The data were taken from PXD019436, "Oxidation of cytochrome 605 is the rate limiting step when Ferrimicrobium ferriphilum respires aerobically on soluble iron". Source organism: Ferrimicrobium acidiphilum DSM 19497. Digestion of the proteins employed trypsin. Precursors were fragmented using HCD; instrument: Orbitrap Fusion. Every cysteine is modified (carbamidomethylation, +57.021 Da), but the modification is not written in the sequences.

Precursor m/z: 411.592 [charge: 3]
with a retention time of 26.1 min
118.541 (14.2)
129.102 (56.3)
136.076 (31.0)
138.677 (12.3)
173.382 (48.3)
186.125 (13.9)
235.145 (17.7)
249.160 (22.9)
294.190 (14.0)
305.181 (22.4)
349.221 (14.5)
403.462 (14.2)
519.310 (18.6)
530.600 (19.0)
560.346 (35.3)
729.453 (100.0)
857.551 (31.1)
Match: IYVKPITLTGK
Match probability: 0.99
Modifications: none; Matched intensity: 71%; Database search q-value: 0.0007; Neutral mass: 1231.754 Da; Order not shown by the fragments: Y2-V3, P5-I6, T7-L8, T9-K11
Interpreted peaks: 729.45 -> y7 | 129.10 -> y1-H2O | 560.35 -> y10++ | 857.55 -> y8 | 136.08 -> imm Y | 249.16 -> a2 | 305.18 -> y3 | 519.31 -> y5 | 349.22 -> b6-NH3++ | 186.13 -> y2-H2O